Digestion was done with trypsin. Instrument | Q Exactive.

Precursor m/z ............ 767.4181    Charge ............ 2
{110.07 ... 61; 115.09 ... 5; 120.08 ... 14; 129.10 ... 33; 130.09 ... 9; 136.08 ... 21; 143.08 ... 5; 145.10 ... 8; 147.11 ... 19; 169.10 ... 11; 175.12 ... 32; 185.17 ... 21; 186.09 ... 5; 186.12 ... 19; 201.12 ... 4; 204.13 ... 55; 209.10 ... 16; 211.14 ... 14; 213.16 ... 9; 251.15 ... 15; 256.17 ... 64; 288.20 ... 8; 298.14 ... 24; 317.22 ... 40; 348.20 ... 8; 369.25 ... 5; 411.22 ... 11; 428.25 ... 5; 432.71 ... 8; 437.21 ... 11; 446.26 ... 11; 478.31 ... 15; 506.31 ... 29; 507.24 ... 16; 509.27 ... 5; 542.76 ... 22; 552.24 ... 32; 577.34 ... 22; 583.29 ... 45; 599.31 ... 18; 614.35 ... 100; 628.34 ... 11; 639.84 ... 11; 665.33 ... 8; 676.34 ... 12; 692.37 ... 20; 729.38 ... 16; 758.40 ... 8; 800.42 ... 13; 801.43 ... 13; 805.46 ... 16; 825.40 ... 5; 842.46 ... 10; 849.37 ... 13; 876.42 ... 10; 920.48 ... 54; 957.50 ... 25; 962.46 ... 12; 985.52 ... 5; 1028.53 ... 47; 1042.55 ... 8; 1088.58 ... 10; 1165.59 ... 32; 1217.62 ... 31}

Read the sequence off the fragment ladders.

Precursor at m/z 767.4181 and 2+, hence neutral mass 1532.822 Da.

y series, read from the C-terminus, beginning at water plus a proton (19.018):
y1 147.11: +128.09 = K
y2 204.13: +57.02 = G
y3 317.22: +113.09 = L/I
y4 446.26: +129.04 = E
y6 614.35: +168.09 = possibly A + P
y7 729.38: +115.03 = D
y8 842.46: +113.08 = L/I
y9 957.50: +115.04 = D
y10 1028.53: +71.03 = A
y11 1165.59: +137.06 = H
Between the last y ion and the whole peptide (MH+): 368.24 = an unresolved gap

b ions read from the N-terminal end; the starting point is a proton (1.007):
b2 143.08: +142.07 = possibly A + A
b3 256.17: +113.09 = L/I
b4 369.25: +113.08 = L/I
b5 506.31: +137.06 = H
b6 577.34: +71.03 = A
b7 692.37: +115.03 = D
b8 805.46: +113.09 = L/I
b9 920.48: +115.02 = D
b11 1088.58: +168.10 = possibly A + P
b12 1217.62: +129.04 = E
Mass difference, last b ion to MH+ minus H2O: 298.20 = an unresolved gap

Putting the steps together: <142.07>LLHADLD<168.10>ELGK. This is not a full sequence. L = Leu or Ile.

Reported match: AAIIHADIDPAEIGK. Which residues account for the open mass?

142.07 Da is AA, whose residues add up to 142.074.
168.10 Da is PA, whose residues add up to 168.090.
Total: 1532.820 Da calculated, 1532.822 Da from the precursor.

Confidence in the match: 99%
Matched peaks:
110.07 H immonium
115.09 a2
129.10 y1-H2O
130.09 y1-NH3
143.08 b2
147.11 y1
169.10 int. PA
186.12 y2-H2O
204.13 y2
209.10 int. HA
251.15 int. IH
256.17 b3
298.14 int. PAE
317.22 y3
369.25 b4
411.22 int. PAEI
428.25 y4-H2O
437.21 int. IHAD
446.26 y4
478.31 a5
506.31 b5
509.27 b10²⁺
577.34 b6
583.29 y11²⁺
614.35 y6
639.84 y12²⁺
692.37 b7
729.38 y7
758.40 precursor-H2O²⁺
805.46 b8
842.46 y8
920.48 b9
957.50 y9
1028.53 y10
1088.58 b11
1165.59 y11
1217.62 b12